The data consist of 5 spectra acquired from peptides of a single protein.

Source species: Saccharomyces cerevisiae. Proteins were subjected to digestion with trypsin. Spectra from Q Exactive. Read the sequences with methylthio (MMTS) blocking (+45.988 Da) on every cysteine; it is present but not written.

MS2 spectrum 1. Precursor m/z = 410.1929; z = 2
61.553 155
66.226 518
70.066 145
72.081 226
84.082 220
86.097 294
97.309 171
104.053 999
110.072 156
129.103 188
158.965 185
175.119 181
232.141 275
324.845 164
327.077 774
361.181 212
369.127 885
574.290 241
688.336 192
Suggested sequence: MNNVEGR (99%)
Matched peaks: 175.12 (y1), 232.14 (y2), 361.18 (y3), 574.29 (y5), 688.34 (y6), 72.08 (V immonium), 104.05 (M immonium)

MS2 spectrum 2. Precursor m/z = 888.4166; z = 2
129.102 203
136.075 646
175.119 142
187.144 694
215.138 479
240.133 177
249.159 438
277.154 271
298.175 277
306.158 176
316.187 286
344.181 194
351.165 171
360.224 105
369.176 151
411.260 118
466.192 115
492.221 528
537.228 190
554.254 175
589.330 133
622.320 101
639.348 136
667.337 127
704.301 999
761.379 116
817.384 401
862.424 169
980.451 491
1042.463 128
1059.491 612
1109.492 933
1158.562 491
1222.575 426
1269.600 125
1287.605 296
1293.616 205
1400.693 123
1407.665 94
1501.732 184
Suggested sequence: (-17.03)-QKENAIEYLPDGEMR (99%)
Matched peaks: 175.12 (y1), 306.16 (y2), 492.22 (y4), 704.30 (y6), 817.38 (y7), 980.45 (y8), 1109.49 (y9), 1222.58 (y10), 1293.62 (y11), 1407.67 (y12), 240.13 (b2), 369.18 (b3), 554.25 (b5), 667.34 (b6), 351.17 (b3-H2O), 466.19 (b4-NH3), 537.23 (b5-NH3), 639.35 (a6), 249.16 (int. YL-CO), 277.15 (int. YL), 136.08 (Y immonium)

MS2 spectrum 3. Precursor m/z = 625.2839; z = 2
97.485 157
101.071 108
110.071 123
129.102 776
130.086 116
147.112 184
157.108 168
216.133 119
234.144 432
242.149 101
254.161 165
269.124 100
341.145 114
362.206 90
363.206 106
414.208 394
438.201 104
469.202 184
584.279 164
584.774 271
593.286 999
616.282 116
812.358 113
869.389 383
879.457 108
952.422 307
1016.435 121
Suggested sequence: RPEWNEGM(+15.99)SK (99%)
Matched peaks: 147.11 (y1), 234.14 (y2), 438.20 (y4), 341.15 (y6^2), 254.16 (b2), 812.36 (b6), 869.39 (b7), 129.10 (y1-H2O), 130.09 (y1-NH3), 216.13 (y2-H2O), 952.42 (b8-CH4SO), 593.29 (p-CH4SO^2), 616.28 (p-H2O^2)

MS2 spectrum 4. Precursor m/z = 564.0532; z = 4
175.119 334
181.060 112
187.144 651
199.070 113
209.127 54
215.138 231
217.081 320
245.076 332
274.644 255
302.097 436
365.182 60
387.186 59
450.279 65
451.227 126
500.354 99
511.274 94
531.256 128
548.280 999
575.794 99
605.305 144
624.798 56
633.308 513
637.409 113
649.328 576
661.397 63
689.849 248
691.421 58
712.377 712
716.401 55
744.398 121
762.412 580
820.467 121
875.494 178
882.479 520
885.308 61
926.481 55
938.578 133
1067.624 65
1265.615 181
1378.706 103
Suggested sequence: KLAHLQESNEDLLLTPFER (99%)
Matched peaks: 175.12 (y1), 451.23 (y3), 548.28 (y4), 274.64 (y4^2), 649.33 (y5), 762.41 (y6), 875.49 (y7), 450.28 (b4), 691.42 (b6), 820.47 (b7), 511.27 (b9^2), 575.79 (b10^2), 1265.62 (b11), 633.31 (b11^2), 1378.71 (b12), 689.85 (b12^2), 531.26 (y4-NH3), 744.40 (y6-H2O), 624.80 (b11-NH3^2), 187.14 (int. LT-CO), 199.07 (int. ES-H2O), 215.14 (int. LT), 217.08 (int. ES), 245.08 (int. ED)

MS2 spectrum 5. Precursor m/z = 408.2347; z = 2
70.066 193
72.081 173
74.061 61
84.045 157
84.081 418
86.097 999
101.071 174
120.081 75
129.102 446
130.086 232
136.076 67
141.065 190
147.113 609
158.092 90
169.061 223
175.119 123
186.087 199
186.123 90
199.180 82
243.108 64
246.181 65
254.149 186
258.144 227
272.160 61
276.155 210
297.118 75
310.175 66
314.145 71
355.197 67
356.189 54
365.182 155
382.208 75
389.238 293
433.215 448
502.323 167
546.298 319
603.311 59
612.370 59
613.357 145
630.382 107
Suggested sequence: ANQLLEK (99%)
Matched peaks: 147.11 (y1), 276.16 (y2), 389.24 (y3), 502.32 (y4), 630.38 (y5), 186.09 (b2), 314.15 (b3), 129.10 (y1-H2O), 130.09 (y1-NH3), 258.14 (y2-H2O), 612.37 (y5-H2O), 613.36 (y5-NH3), 169.06 (b2-NH3), 297.12 (b3-NH3), 158.09 (a2), 243.11 (int. NQ), 84.05 (E-H2O immonium), 84.08 (K-NH3 immonium), 86.10 (L/I immonium), 101.07 (Q immonium)

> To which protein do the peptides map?
Large subunit GTPase 1 (LSG1, P53145).

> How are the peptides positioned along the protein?
QKENAIEYLPDGEMR (38-52), RPEWNEGMSK (139-148), KLAHLQESNEDLLLTPFER (165-183), ANQLLEK (268-274), MNNVEGR (598-604).

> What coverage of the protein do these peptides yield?
58 of 640 residues, which is 9%.